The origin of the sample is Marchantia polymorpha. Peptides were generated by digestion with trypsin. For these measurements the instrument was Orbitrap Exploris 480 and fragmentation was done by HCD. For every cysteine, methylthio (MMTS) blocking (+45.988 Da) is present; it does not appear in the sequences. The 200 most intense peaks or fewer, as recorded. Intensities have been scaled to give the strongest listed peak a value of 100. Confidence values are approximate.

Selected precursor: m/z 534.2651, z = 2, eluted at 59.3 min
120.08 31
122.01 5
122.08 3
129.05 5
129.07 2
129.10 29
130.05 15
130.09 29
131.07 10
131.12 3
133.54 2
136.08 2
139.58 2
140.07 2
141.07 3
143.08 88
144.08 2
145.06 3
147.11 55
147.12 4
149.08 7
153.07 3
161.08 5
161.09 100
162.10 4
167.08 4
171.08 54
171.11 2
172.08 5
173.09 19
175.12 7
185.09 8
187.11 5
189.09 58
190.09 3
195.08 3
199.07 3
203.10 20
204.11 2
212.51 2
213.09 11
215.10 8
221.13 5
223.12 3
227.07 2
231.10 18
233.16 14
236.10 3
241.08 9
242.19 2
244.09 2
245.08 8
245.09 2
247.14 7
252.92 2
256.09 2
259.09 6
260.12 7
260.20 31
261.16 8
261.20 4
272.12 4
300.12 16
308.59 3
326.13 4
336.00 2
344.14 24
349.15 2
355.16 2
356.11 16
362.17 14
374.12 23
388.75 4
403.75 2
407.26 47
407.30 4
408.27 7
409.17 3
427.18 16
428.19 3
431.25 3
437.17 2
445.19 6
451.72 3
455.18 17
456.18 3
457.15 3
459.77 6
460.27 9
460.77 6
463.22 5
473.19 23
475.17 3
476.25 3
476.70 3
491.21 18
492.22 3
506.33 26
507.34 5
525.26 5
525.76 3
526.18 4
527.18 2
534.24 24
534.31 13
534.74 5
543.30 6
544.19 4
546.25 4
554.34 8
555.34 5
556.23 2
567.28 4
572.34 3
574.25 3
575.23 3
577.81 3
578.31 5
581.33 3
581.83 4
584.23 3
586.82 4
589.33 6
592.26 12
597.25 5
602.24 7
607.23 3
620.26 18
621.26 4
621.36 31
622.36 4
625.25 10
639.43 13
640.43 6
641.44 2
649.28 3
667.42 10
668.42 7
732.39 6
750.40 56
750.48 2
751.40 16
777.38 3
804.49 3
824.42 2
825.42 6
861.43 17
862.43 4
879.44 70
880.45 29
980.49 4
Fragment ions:
ion	m/z
imm(F)	120.08
y1-H2O	129.10
y1-NH3	130.09
y1	147.11
a2	161.09
a2 13C	162.10
b2-H2O	171.08
b2-H2O 13C	172.08
internal DV-CO	187.11
b2	189.09
b2 13C	190.09
internal TE-CO	203.10
internal TE-CO 13C	204.11
internal TE-H2O	213.09
internal DV	215.10
internal ED-H2O	227.07
internal TE	231.10
internal FI-CO	233.16
internal EE-H2O	241.08
y2-H2O	242.19
internal ED	245.08
internal VF	247.14
internal EE	259.09
y2	260.20
internal FI	261.16
y2 13C	261.20
b3-H2O	300.12
internal EDV-H2O	326.13
internal EDV	344.14
internal EED-H2O	356.11
internal DVF	362.17
internal EED	374.12
y3	407.26
y3 13C	408.27
internal EEDV	473.19
internal TEED	475.17
internal EDVF	491.21
internal EDVF 13C	492.22
y4	506.33
y4 13C	507.34
precursor-H2O(2+)	525.26
precursor-H2O(2+) 13C	525.76
b5-H2O	544.19
y5	621.36
y5 13C	622.36
y6-H2O	732.39
y6	750.40
y6 13C	751.40
y7-H2O	861.43
y7-H2O 13C	862.43
y7	879.44
y7 13C	880.45
y8	980.49
First choice: STEEDVFIK (99%)
Modifications: none
Molecular formula: C47H74N10O18
Precursor mass error: -2.4 ppm
Explained intensity: 63%
Bond coverage: 8 of 8
Neutral mass: 1066.516 Da
Stretches of unproven order: none